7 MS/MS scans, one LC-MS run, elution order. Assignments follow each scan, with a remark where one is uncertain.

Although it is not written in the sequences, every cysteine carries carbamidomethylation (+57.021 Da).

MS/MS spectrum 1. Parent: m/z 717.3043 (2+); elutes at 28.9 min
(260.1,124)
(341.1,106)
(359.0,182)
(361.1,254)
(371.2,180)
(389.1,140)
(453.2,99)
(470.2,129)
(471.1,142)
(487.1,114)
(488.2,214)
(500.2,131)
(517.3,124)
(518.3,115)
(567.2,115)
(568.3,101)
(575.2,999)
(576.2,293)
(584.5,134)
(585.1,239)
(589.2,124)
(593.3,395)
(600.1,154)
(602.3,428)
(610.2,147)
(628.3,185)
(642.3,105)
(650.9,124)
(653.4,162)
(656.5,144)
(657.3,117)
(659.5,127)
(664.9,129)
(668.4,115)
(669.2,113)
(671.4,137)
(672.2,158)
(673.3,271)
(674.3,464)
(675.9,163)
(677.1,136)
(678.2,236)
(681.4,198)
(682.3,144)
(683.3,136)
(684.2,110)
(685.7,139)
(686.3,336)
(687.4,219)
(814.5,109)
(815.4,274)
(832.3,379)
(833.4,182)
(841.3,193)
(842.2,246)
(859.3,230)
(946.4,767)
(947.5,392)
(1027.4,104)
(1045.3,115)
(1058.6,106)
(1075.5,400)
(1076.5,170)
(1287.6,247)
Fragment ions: 260.1 is y2; 389.1 is y3; 575.2 is y5; 832.3 is y7; 946.4 is y8; 1075.5 is y9; 359.0 is b3; 488.2 is b4; 602.3 is b5; 859.3 is b7; 1045.3 is b9; 1287.6 is b11; 371.2 is y3-18; 500.2 is y4-18; 593.3 is y10-18^2; 341.1 is b3-18; 470.2 is b4-18; 471.1 is b4-17; 585.1 is b5-17; 841.3 is b7-18; 842.2 is b7-17; 1027.4 is b9-18; 576.2 is y5 isotope; 833.4 is y7 isotope; 947.5 is y8 isotope; 1076.5 is y9 isotope
Candidates:
1. N[+0.9840]DQENQEGEEIK | 0.85
2. NDQEN[+0.9840]QEGEEIK | 0.05
Too few site-determining ions to place the modification firmly.

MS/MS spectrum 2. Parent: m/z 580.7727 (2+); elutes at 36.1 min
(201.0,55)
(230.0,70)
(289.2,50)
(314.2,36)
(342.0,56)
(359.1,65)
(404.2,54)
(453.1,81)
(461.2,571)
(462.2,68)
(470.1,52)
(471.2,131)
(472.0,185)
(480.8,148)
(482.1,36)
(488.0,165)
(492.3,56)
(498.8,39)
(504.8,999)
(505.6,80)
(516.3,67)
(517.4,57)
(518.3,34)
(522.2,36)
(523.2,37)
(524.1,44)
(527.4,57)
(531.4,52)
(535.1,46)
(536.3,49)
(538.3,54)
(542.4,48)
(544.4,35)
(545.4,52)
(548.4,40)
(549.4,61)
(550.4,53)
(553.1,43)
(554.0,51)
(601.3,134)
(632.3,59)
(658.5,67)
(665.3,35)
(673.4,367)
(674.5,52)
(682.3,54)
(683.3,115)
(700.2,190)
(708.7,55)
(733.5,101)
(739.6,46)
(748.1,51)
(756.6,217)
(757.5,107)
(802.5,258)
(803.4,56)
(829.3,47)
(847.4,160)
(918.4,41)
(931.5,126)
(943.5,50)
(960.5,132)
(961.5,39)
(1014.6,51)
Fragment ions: 289.2 is y3; 404.2 is y4; 461.2 is y5; 673.4 is y7; 802.5 is y8; 931.5 is y9; 230.0 is b2; 359.1 is b3; 488.0 is b4; 601.3 is b5; 700.2 is b6; 943.5 is b9; 342.0 is b3-17; 470.1 is b4-18; 471.2 is b4-17; 682.3 is b6-18; 683.3 is b6-17; 462.2 is y5 isotope; 674.5 is y7 isotope; 803.4 is y8 isotope
Candidates:
1. N[+0.9840]NEEIVGDAAK | 0.50
2. NN[+0.9840]EEIVGDAAK | 0.45
Too few site-determining ions to place the modification firmly.

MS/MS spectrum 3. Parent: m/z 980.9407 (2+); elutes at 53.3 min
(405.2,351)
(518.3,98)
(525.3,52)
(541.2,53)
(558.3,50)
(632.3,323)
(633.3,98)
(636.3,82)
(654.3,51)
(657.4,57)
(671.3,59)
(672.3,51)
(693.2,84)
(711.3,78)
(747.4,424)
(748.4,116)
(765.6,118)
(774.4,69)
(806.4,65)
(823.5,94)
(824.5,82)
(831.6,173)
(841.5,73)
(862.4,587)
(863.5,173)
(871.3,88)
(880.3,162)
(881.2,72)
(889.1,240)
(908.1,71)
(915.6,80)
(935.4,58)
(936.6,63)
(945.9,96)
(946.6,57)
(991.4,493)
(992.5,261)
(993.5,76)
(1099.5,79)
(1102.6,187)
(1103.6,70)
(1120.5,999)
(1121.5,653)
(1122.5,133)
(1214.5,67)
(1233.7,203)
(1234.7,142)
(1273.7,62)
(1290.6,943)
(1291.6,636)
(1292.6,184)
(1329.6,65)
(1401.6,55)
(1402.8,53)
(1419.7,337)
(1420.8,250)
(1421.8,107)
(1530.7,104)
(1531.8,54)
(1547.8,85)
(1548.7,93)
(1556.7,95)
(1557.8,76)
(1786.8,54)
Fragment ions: 405.2 is y3; 518.3 is y4; 632.3 is y5; 747.4 is y6; 862.4 is y7; 991.4 is y8; 1120.5 is y9; 1233.7 is y10; 1290.6 is y11; 1419.7 is y12; 1547.8 is y13; 774.4 is y13^2; 831.6 is y14^2; 889.1 is y15^2; 945.9 is y16^2; 671.3 is b6; 841.5 is b8; 1099.5 is b10; 1214.5 is b11; 1329.6 is b12; 1556.7 is b14; 1786.8 is b16; 1102.6 is y9-18; 1273.7 is y11-17; 1401.6 is y12-18; 1530.7 is y13-17; 765.6 is y13-18^2; 936.6 is y16-18^2; 525.3 is b5-17; 654.3 is b6-17; 711.3 is b7-17; 823.5 is b8-18; 633.3 is y5 isotope; 748.4 is y6 isotope; 863.5 is y7 isotope; 992.5 is y8 isotope; 1103.6 is y9-18 isotope; 1121.5 is y9 isotope; 1234.7 is y10 isotope; 1291.6 is y11 isotope; 1420.8 is y12 isotope; 1531.8 is y13-17 isotope; 1548.7 is y13 isotope; 1557.8 is b14 isotope
Candidates:
1. AIN[+0.9840]NQEGLEEDDNITER | 0.60
2. AINN[+0.9840]QEGLEEDDNITER | 0.35
Too few site-determining ions to place the modification firmly.

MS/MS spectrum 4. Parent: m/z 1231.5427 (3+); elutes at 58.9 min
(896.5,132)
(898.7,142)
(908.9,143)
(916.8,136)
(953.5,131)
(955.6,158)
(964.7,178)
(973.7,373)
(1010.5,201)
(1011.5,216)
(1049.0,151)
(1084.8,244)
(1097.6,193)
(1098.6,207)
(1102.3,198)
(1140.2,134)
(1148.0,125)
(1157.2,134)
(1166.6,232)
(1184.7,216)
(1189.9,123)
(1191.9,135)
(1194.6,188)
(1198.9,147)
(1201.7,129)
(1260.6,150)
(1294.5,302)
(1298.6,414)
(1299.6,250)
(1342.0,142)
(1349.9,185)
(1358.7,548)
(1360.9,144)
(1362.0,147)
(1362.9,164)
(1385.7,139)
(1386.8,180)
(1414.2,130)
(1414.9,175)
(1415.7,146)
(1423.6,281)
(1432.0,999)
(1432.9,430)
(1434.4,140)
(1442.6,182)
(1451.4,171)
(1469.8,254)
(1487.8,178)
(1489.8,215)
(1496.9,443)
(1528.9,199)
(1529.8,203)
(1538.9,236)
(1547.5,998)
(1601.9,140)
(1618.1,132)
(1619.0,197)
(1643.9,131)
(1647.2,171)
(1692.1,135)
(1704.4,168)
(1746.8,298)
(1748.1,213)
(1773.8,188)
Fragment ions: 896.5 is y9; 953.5 is y10; 1010.5 is y11; 1097.6 is y12; 1184.7 is y13; 1298.6 is y15; 1385.7 is y16; 916.8 is y22^2; 973.7 is y24^2; 1294.5 is y29^2; 1358.7 is y30^2; 1432.0 is y31^2; 1496.9 is y32^2; 1547.5 is y33^2; 1647.2 is y35^2; 1704.4 is y36^2; 1489.8 is b13; 1619.0 is b14; 1748.1 is b15; 1529.8 is b33^2; 1773.8 is b38^2; 1166.6 is y27^2 or y13-18; 1362.0 is b12 or b29-18^2; 1601.9 is b35^2 or b14-17; 1299.6 is y15 isotope
Candidates:
1. ALTNSITEFQQQQQ[+0.9840]EGGSGGSGTSGGSSGGSSSGSTDQK | 0.25
2. ALTNSITEFQQQQ[+0.9840]QEGGSGGSGTSGGSSGGSSSGSTDQK | 0.10
3. ALTNSITEFQQQ[+0.9840]QQEGGSGGSGTSGGSSGGSSSGSTDQK | 0.05
4. ALTNSITEFQQ[+0.9840]QQQEGGSGGSGTSGGSSGGSSSGSTDQK | 0.05
Too few site-determining ions to place the modification firmly.

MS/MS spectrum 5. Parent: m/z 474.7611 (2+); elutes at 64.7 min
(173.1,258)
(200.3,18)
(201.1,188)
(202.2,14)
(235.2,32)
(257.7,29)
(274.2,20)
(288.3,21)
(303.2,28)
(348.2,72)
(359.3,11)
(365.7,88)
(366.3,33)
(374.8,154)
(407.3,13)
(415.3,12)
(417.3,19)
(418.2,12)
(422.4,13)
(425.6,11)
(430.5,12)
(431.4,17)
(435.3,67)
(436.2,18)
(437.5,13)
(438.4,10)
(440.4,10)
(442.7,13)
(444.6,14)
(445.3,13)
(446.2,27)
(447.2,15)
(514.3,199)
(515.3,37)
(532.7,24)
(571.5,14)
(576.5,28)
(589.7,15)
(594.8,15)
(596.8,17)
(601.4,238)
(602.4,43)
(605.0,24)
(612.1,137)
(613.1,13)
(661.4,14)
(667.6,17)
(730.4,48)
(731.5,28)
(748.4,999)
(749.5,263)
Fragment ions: 288.3 is y2; 514.3 is y4; 257.7 is y4^2; 601.4 is y5; 748.4 is y6; 374.8 is y6^2; 201.1 is b2; 348.2 is b3; 435.3 is b4; 730.4 is y6-18; 365.7 is y6-18^2; 173.1 is a2; 436.2 is b4 isotope; 602.4 is y5 isotope; 749.5 is y6 isotope
Candidates:
1. SIFSPEIR | 0.99

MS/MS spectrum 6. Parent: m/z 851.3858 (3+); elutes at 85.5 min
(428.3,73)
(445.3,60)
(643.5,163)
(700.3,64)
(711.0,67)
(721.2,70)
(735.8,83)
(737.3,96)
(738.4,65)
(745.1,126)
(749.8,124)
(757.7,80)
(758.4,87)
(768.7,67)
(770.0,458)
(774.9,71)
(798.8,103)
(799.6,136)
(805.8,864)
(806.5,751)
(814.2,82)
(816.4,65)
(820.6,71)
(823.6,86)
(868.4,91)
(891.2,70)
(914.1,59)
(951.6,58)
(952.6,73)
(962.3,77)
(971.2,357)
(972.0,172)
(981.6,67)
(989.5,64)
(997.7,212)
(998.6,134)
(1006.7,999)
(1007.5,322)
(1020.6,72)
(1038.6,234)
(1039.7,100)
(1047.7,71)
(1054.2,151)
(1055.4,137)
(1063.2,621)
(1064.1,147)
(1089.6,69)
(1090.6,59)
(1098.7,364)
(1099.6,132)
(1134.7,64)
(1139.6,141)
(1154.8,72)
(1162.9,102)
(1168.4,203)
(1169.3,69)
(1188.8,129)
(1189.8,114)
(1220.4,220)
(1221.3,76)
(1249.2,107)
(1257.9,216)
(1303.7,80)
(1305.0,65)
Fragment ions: 737.3 is y6; 951.6 is y8; 1038.6 is y9; 1139.6 is y10; 711.0 is y12^2; 768.7 is y13^2; 914.1 is y15^2; 971.2 is y16^2; 1006.7 is y17^2; 1063.2 is y18^2; 1098.7 is y19^2; 1162.9 is y20^2; 1220.4 is y21^2; 428.3 is b4; 643.5 is b11^2; 757.7 is b13^2; 1168.4 is b20^2; 1020.6 is y9-18; 1089.6 is y19-18^2; 989.5 is a9; 1039.7 is y9 isotope
Candidates:
1. IDQAIANYQDDQTSLTNYLEAK + a calcium ion in place of two protons (+37.947 Da) (site open) | 0.90

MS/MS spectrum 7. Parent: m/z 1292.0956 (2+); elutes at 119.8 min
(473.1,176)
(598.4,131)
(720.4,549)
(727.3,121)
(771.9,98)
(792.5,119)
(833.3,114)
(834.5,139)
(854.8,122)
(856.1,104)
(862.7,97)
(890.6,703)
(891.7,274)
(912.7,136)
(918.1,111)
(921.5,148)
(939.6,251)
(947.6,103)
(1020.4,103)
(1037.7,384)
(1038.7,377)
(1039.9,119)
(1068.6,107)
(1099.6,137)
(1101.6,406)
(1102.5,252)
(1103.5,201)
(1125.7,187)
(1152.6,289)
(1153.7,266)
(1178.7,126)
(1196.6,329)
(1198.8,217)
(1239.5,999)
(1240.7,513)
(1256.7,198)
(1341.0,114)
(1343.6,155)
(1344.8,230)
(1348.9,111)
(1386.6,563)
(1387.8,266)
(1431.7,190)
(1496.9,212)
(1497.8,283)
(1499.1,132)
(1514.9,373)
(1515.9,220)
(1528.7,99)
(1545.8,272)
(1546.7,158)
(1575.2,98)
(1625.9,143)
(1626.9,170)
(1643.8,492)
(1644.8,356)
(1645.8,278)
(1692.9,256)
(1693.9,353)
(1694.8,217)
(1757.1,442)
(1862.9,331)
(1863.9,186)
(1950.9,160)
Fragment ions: 720.4 is y7; 890.6 is y9; 1037.7 is y10; 1152.6 is y11; 1239.5 is y12; 1386.6 is y13; 1514.9 is y14; 1643.8 is y15; 1757.1 is y16; 939.6 is b8; 1068.6 is b9; 1196.6 is b10; 1343.6 is b11; 1545.8 is b13; 1692.9 is b14; 1862.9 is b16; 1496.9 is y14-18; 1497.8 is y14-17; 1625.9 is y15-18; 1626.9 is y15-17; 921.5 is b8-18; 1178.7 is b10-18; 1528.7 is b13-17; 891.7 is y9 isotope; 1153.7 is y11 isotope; 1240.7 is y12 isotope; 1387.8 is y13 isotope; 1515.9 is y14 isotope; 1546.7 is b13 isotope; 1644.8 is y15 isotope; 1863.9 is b16 isotope
Candidates:
1. TAEVFDYLEQFSDFGLSGNSDLK at M+1 | 0.90

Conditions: Species listed for the study: Mesomycoplasma hyopneumoniae 232 and Mycoplasma feriruminatoris. Digested with trypsin. Note that the data were acquired on LTQ Orbitrap Velos with CID fragmentation. MS2 resolution: low (0.5 m/z tolerance).